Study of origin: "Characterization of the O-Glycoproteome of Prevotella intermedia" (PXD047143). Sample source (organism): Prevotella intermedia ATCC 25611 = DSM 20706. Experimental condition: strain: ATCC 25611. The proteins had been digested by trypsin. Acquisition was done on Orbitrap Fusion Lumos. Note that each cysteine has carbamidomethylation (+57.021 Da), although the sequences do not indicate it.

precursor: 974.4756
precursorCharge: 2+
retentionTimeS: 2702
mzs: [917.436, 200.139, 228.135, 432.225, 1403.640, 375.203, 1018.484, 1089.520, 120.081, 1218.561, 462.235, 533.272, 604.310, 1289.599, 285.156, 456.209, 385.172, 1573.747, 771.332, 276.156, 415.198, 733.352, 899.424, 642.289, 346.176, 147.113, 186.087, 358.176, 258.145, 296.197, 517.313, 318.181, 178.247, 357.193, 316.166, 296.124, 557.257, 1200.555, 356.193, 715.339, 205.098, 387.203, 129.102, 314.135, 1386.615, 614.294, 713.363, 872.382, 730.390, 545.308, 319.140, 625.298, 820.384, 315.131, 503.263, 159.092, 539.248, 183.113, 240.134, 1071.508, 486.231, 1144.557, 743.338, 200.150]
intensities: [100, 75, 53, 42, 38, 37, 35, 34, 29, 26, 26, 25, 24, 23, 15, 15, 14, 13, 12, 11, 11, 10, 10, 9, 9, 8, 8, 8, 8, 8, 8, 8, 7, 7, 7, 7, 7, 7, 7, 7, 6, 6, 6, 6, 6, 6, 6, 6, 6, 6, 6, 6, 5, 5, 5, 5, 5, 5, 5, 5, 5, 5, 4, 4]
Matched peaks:
  147.113 y1 +K
  276.156 y2 +E
  462.235 y3 +W
  533.272 y4 +A
  604.310 y5 +A
  733.352 y6 +E
  820.384 y7 +S
  917.436 y8 +P
  1018.484 y9 +T
  1089.520 y10 +A
  1218.561 y11 +E
  1289.599 y12 +A
  1403.640 y13 +N
  1573.747 y15 +GI
  228.135 b2 +NL
  375.203 b3 +F
  432.225 b4 +G
  545.308 b5 +I
  730.390 b7 +NA
  129.102 y1-H2O
  258.145 y2-H2O
  715.339 y6-H2O
  899.424 y8-H2O
  1071.508 y10-H2O
  1200.555 y11-H2O
  1386.615 y13-NH3
  357.193 b3-H2O
  358.176 b3-NH3
  415.198 b4-NH3
  713.363 b7-NH3
  200.139 a2
  517.313 a5
  186.087 internal NA
  205.098 internal FG
  285.156 internal GIN
  296.124 internal PSE-H2O
  314.135 internal PSE
  315.131 internal NAE
  318.181 internal LFG
  356.193 internal GINA
  385.172 internal PSEA
  456.209 internal PSEAA
  642.289 internal PSEAAW
  120.081 Imm-F
  159.092 Imm-W
Peptide candidates:
#1 NLFGINAEATPSEAAWEK: almost certain
Mods: none | Matched intensity: 87% | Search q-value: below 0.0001 | Neutral mass: 1946.937 Da | Order not shown by the fragments: N1-L2